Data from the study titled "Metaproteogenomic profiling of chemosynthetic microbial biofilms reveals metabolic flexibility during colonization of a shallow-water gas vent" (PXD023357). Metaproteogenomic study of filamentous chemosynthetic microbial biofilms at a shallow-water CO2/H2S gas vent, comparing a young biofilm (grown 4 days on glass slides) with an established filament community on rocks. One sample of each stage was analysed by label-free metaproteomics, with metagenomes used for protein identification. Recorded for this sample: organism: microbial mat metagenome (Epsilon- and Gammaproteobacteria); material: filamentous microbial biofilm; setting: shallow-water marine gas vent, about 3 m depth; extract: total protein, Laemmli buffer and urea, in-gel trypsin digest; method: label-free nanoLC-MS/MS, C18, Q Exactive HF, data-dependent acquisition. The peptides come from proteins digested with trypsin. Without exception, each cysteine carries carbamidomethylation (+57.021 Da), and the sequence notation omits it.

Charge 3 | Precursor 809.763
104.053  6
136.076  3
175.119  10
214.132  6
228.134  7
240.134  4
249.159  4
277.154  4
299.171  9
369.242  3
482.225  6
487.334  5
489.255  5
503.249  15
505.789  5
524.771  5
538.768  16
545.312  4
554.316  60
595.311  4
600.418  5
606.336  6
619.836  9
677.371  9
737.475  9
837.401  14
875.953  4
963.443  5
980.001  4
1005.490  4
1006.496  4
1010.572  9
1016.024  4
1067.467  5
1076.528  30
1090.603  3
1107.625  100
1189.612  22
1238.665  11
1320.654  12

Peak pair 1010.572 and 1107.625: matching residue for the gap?
For a gap of 97.053, the match is proline (P), with residue mass 97.053.

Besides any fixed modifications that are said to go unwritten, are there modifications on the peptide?
Nope.

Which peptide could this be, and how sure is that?
INAVAHACPAALMPGSEHLALKR [0.99]

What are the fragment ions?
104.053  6 immonium M
136.076  3 ?
175.119  10 y1
214.132  6 ?
228.134  7 b2
240.134  4 internal PAA
249.159  4 ?
277.154  4 ?
299.171  9 b3
369.242  3 y6++
482.225  6 ?
487.334  5 y4
489.255  5 ?
503.249  15 b10++
505.789  5 y9++
524.771  5 ?
538.768  16 b11++
545.312  4 y10-H2O++
554.316  60 y10++
595.311  4 b12++
600.418  5 y5
606.336  6 b6
619.836  9 y11++
677.371  9 b7
737.475  9 y6
837.401  14 b8
875.953  4 y16++
963.443  5 ?
980.001  4 y18++
1005.490  4 b10
1006.496  4 b20++
1010.572  9 y9
1016.024  4 ?
1067.467  5 ?
1076.528  30 b11
1090.603  3 y10-NH3
1107.625  100 y10
1189.612  22 b12
1238.665  11 y11
1320.654  12 b13

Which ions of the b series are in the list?
b2, b3, b6, b7, b8, b10, b11, b12, b13 and b20.

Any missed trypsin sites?
1, after K22.